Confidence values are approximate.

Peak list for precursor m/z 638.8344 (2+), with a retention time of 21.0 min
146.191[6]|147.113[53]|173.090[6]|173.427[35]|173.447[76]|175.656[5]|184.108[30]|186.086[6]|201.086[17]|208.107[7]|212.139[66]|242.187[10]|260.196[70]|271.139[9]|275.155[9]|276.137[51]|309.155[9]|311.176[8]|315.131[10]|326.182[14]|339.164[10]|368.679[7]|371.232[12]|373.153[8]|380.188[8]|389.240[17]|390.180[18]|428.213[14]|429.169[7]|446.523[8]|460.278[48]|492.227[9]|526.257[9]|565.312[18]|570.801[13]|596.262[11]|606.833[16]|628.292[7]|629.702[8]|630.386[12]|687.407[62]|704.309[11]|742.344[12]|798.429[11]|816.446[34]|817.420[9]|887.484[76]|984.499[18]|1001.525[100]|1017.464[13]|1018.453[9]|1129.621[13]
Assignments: 1001.525 (y10) | 887.484 (y9) | 260.196 (y2) | 212.139 (b2-CH4SO) | 687.407 (y7) | 147.113 (y1) | 276.137 (b2) | 460.278 (y4) | 816.446 (y8) | 390.180 (b3) | 565.312 (y11++) | 984.499 (y10-NH3) | 201.086 (int. AE) | 389.240 (y3) | 606.833 (precursor-CH4SO++) | 326.182 (b3-CH4SO) | 1129.621 (y11) | 1017.464 (b10) | 371.232 (y3-H2O) | 630.386 (y6) | 798.429 (y8-H2O) | 704.309 (b7) | 315.131 (int. NAE) | 242.187 (y2-H2O) | 373.153 (b3-NH3) | 186.086 (int. NA) | 173.090 (int. AE-CO)
Likeliest peptide: M[+15.9949]KNAEGGIAELK 99%
Modifications: oxidation on M1
Error: +3.9 ppm
Share of listed intensity explained: 70%
Backbone bonds with an ion: 11 of 11
Neutral mass: 1275.654 Da
Order not fixed by the main ion series: none

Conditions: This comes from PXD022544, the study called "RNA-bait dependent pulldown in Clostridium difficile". Organism: Clostridioides difficile 630. Sample conditions: strain: 630; material: cell lysate; extract: RNA-bait pull-down eluate (streptavidin beads). The enzyme used for digestion was trypsin. Instrument: Orbitrap Fusion, HCD.